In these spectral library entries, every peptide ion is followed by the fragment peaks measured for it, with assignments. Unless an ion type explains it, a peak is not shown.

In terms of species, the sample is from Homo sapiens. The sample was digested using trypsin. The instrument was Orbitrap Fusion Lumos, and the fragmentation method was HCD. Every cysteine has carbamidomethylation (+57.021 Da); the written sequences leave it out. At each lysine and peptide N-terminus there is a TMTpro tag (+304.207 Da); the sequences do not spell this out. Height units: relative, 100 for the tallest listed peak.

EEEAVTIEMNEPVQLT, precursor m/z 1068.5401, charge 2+
120.065 / 6 = y1
169.133 / 36 = int. PV-CO
197.128 / 26 = int. PV
214.155 / 19 = int. QL-CO
215.139 / 7 = y2-H2O
226.082 / 5 = int. NE-H2O
228.134 / 8 = int. VQ
242.149 / 13 = int. QL
243.133 / 5 = int. IE
244.092 / 9 = int. NE
246.090 / 4 = int. MN
305.214 / 4 = intact tag
325.187 / 100 = int. PVQ
326.171 / 14 = int. EPV
341.145 / 3 = int. NEP
343.197 / 20 = y3-H2O
344.181 / 11 = y3-NH3
357.122 / 4 = int. EMN-H2O
361.208 / 9 = y3
375.133 / 9 = int. EMN
434.257 / 12 = b1
438.271 / 21 = int. PVQL
454.229 / 3 = int. EPVQ
504.175 / 5 = int. EMNE
539.318 / 6 = y5-H2O
540.299 / 2 = y5-NH3
557.329 / 24 = y5
563.300 / 11 = b2
664.350 / 2 = a3
692.342 / 25 = b3
735.383 / 5 = a4
745.367 / 2 = b4-H2O
763.379 / 60 = b4
834.453 / 8 = a5
844.436 / 3 = b5-H2O
862.448 / 90 = b5
945.485 / 35 = b6-H2O
963.495 / 57 = b6
1048.584 / 4 = a7
1058.568 / 31 = b7-H2O
1076.578 / 28 = b7
1177.625 / 3 = a8
1187.611 / 4 = b8-H2O
1205.620 / 47 = b8
1206.624 / 51 = b8 isotope
1336.661 / 13 = b9
1337.664 / 15 = b9 isotope
1432.690 / 3 = b10-H2O
1450.705 / 16 = b10
1451.706 / 19 = b10 isotope
1551.753 / 3 = a11
1561.739 / 3 = b11-H2O
1562.728 / 5 = b11-NH3
1579.746 / 26 = b11
1580.750 / 39 = b11 isotope
Assignment confidence: almost certain

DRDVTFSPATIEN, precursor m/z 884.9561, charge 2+
244.093 / 81 = y2-H2O
252.134 / 30 = int. PAT-H2O
262.103 / 29 = y2
270.145 / 30 = int. PAT
344.182 / 10 = int. TIE
420.242 / 19 = b1
512.272 / 11 = int. PATIE
519.781 / 10 = b6(2+)
563.297 / 34 = b7(2+)
563.798 / 47 = b7(2+) isotope
602.818 / 15 = b8-H2O(2+)
603.319 / 15 = b8-H2O(2+) isotope
611.824 / 14 = b8(2+)
644.325 / 18 = y6
647.341 / 69 = b9(2+)
688.860 / 85 = b10-H2O(2+)
691.370 / 31 = b3
697.865 / 100 = b10(2+)
745.403 / 17 = b11-H2O(2+)
754.409 / 18 = b11(2+)
818.929 / 19 = b12(2+)
876.450 / 26 = precursor-NH3(2+)
1010.558 / 18 = a6
1011.560 / 22 = a6 isotope
1038.554 / 20 = b6
1039.556 / 23 = b6 isotope
1097.590 / 30 = a7
1107.572 / 13 = b7-H2O
1125.584 / 52 = b7
1265.680 / 26 = a9
1293.674 / 25 = b9
1366.726 / 16 = a10
1376.712 / 18 = b10-H2O
1394.722 / 27 = b10
Assignment confidence: almost certain